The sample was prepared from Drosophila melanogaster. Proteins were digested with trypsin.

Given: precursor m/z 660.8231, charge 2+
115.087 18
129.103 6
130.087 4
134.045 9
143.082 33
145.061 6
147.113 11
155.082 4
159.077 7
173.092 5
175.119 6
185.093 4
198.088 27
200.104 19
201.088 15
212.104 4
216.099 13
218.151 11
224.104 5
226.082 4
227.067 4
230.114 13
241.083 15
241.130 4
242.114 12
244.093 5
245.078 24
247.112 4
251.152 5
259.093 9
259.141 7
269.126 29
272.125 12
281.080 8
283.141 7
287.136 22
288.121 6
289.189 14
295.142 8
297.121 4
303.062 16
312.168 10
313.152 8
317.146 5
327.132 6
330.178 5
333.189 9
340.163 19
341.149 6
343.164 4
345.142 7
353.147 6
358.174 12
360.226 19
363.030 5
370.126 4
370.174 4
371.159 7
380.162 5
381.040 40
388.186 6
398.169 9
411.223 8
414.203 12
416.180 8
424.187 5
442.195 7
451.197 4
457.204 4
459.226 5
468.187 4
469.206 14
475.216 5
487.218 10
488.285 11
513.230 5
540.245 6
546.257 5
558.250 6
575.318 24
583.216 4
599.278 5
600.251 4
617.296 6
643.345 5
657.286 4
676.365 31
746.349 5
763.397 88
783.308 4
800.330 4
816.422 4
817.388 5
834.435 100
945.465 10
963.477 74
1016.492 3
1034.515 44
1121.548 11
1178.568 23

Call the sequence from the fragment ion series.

The precursor m/z of 660.8231 at charge 2+ translates to a neutral mass of 1319.632 Da.

The y ladder begins at 19.018 (water plus a proton) and is read from the C-terminus:
y1 147.113: +128.095 = K
y2 218.151: +71.038 = A
y3 289.189: +71.038 = A
y4 360.226: +71.037 = A
y5 488.285: +128.059 = Q
y6 575.318: +87.033 = S
y7 676.365: +101.047 = T
y8 763.397: +87.032 = S
y9 834.435: +71.038 = A
y10 963.477: +129.042 = E
y11 1034.515: +71.038 = A
y12 1121.548: +87.033 = S
y13 1178.568: +57.020 = G
Gap from the last y ion to MH+: 142.07 = maybe A + A

b-ion ladder, read starting at the N-terminus, from a single proton (1.007):
b2 143.082: +142.075 = maybe A + A
b3 200.104: +57.022 = G
b4 287.136: +87.032 = S
b5 358.174: +71.038 = A
b6 487.218: +129.044 = E
b7 558.250: +71.032 = A

That gives (142.075 Da)GSAEASTSQAAAK; these steps do not settle the rest.

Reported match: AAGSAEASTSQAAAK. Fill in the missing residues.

Gap 142.075 -> AA (142.074)
Whole peptide: calculated 1319.632 Da, measured 1319.632.

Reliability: 99%
Peak identities:
115.087 → a2
129.103 → y1-18
130.087 → y1-17
143.082 → b2
145.061 → GS internal
147.113 → y1
159.077 → SA internal
173.092 → AE-28 internal
198.088 → SQ-18 internal
200.104 → b3
201.088 → AE internal
216.099 → SQ internal
218.151 → y2
259.141 → a4
269.126 → b4-18
272.125 → AEA internal
287.136 → b4
288.121 → SAE internal
289.189 → y3
317.146 → TSQ internal
330.178 → a5
340.163 → b5-18
345.142 → GSAE internal
358.174 → b5
360.226 → y4
388.186 → TSQA internal
469.206 → b6-18
487.218 → b6
488.285 → y5
540.245 → b7-18
558.250 → b7
575.318 → y6
676.365 → y7
763.397 → y8
816.422 → y9-18
834.435 → y9
945.465 → y10-18
963.477 → y10
1034.515 → y11
1121.548 → y12
1178.568 → y13